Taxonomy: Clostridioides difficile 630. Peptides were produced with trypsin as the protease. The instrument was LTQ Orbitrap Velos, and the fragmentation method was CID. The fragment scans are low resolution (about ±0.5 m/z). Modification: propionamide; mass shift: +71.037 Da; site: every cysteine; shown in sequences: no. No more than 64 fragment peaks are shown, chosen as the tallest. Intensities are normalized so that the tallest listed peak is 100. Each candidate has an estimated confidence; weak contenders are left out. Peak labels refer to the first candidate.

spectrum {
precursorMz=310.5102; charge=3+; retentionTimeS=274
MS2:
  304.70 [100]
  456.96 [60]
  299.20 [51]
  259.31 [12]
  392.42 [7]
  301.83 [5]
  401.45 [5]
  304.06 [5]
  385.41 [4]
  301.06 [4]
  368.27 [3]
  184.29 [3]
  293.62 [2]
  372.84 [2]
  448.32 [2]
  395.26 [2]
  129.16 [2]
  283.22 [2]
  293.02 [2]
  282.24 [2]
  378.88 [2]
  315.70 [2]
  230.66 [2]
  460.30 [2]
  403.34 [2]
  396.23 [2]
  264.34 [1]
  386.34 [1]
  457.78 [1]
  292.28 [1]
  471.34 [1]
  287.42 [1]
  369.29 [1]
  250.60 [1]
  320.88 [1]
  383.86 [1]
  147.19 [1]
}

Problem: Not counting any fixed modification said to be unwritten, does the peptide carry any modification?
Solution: No, nothing to report.

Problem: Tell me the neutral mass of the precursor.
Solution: 928.509 Da, found by subtracting 1.00728 from the m/z and multiplying the difference by 3.

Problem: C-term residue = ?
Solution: It is lysine (K).

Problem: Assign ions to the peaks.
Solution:
y4^2	259.31
y6^2 +NI	372.84
y7^2 +G	401.45
b4-H2O	395.26
precursor-H2O^3	304.70

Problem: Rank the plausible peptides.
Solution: QGNINQKK
Reliability: 99%

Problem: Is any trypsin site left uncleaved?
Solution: 1 missed, following K7.

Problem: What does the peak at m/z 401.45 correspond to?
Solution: At m/z 401.45: y7^2, corresponding to the last 7 residues (GNINQKK), charge 2+.

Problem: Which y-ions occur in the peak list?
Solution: y4, y6 and y7.

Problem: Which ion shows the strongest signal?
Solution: It is precursor-H2O^3 at m/z 304.70: the whole peptide after loss of water.